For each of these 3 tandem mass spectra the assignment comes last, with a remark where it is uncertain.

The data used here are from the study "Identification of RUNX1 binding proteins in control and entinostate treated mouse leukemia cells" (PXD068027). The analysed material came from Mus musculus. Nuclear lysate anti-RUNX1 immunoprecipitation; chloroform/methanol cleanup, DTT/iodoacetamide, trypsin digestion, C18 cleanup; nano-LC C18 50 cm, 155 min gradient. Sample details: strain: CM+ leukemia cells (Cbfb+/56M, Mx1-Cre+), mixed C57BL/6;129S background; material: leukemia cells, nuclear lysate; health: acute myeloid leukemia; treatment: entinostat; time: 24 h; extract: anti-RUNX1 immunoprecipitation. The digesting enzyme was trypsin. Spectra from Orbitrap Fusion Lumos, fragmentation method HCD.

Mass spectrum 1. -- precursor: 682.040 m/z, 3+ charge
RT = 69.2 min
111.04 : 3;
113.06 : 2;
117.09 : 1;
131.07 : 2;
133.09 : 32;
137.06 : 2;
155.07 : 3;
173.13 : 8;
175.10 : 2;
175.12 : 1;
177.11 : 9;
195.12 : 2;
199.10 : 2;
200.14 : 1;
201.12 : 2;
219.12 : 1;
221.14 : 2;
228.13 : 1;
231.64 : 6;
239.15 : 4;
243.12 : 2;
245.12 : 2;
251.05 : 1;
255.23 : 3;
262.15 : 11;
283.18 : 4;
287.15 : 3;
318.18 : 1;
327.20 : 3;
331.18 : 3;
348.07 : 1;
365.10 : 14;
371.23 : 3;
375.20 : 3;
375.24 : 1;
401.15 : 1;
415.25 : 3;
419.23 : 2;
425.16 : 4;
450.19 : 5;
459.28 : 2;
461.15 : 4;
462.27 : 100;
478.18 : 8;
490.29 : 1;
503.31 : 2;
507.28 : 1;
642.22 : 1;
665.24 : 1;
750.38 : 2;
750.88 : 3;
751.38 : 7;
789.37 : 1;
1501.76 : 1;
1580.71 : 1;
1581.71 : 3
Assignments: none made
Proposed sequence: not identified

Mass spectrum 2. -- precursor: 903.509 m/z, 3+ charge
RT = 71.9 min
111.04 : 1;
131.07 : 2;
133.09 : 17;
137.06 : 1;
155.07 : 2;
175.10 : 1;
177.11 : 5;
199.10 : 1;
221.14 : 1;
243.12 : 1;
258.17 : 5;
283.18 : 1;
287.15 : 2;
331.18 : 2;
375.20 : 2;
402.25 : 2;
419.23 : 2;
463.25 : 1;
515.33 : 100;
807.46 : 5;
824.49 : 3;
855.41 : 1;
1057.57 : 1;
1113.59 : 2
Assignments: none made
Proposed sequence: no confident match

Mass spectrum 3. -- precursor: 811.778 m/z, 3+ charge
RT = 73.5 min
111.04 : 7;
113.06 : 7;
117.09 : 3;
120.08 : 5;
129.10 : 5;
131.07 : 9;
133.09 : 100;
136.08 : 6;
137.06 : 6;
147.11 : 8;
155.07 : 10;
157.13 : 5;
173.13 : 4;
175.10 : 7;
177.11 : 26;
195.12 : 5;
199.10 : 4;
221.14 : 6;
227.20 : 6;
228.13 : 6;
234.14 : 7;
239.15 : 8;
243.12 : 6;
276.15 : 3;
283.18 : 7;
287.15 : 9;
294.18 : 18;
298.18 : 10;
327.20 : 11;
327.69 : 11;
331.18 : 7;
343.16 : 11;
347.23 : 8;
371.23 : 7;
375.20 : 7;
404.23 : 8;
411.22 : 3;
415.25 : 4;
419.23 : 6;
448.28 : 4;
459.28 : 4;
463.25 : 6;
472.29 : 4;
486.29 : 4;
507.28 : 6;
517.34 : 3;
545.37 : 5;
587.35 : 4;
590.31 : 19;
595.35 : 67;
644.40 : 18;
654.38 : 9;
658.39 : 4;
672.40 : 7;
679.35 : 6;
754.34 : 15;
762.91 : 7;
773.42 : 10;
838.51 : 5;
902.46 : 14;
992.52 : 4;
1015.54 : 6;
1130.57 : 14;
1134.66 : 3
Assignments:
587.35,y5
294.18,y5(2+)
658.39,y6
773.42,y7
1015.54,y9
1130.57,y10
120.08,F immonium
Proposed sequence: KARAVAPSIIFFDELDALAVER selected as M+2 60%; else none of these 40%